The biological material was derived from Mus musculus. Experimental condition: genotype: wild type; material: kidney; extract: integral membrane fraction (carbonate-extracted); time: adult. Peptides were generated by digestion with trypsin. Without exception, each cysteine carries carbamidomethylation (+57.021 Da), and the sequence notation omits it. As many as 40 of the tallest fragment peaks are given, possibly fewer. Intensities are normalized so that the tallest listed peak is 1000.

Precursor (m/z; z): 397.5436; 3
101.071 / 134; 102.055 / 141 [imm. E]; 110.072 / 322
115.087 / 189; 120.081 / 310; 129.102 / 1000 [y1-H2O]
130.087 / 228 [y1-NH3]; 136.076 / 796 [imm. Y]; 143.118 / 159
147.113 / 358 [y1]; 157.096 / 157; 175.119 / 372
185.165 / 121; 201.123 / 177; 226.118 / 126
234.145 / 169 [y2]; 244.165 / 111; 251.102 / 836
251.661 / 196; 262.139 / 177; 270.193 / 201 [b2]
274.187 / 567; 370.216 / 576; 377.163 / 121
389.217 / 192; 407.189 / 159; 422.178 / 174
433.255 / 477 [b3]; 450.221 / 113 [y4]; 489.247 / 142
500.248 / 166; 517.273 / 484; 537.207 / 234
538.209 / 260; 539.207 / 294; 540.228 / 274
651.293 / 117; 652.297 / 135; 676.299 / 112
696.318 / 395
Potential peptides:
- LRYPPNSESK	99%
Modifications: none
Chemical formula: C52H83N15O17
Mass error: -0.1 ppm
Explained intensity: 31%
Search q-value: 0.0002
Order taken from the database: L1-R2, P4-N6, S7-E8